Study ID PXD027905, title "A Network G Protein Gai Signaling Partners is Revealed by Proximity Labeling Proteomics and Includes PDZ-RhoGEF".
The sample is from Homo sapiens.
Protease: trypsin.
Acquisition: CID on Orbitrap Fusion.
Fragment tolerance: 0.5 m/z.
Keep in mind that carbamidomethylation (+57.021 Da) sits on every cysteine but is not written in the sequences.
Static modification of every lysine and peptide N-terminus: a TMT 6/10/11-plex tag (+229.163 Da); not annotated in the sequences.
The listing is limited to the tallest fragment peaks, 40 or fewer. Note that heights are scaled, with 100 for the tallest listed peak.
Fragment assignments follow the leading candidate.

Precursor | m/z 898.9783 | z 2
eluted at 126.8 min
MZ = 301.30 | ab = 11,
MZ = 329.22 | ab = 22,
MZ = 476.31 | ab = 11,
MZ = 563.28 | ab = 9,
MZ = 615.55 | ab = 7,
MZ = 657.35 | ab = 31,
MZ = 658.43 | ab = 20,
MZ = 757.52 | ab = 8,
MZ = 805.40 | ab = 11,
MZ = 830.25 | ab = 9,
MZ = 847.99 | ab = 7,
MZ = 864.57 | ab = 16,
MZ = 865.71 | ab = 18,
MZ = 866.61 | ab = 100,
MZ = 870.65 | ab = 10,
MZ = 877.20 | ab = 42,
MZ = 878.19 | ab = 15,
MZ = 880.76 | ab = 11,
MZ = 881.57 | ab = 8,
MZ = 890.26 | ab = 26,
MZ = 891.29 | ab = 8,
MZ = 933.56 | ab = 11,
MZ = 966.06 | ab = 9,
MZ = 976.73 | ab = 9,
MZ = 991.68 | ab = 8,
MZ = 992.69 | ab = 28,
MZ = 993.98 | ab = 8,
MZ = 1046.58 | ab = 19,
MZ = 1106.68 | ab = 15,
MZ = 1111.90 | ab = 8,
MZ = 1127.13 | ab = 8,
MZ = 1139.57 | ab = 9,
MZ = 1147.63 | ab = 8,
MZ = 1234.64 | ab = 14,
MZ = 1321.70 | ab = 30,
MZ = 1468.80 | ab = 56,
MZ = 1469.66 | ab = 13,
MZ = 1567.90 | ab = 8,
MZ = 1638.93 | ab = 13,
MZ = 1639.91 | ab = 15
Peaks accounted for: y(6) at 805.40 | y(7) at 933.56 | y(8) at 1046.58 | y(9) at 1147.63 | y(10) at 1234.64 | y(11) at 1321.70 | y(12) at 1468.80 | b(1) at 329.22 | b(2) at 476.31 | b(3) at 563.28 | b(6) at 864.57 | b(7) at 992.69 | b(8) at 1106.68 | a(1) at 301.30 | prec-H2O²⁺ at 890.26 | y(12) iso1 at 1469.66
Best hit: VFSSTLQNWQTTR
How sure: 0.99
Modified residues: only the fixed ones
Molecular formula: C77[13C]4H126N21[15N]O24
Theoretical neutral mass: 1795.9420 Da
Protein's organism: Homo sapiens
Observed mass: 1795.942 Da
Stretches of unproven order: W9-R13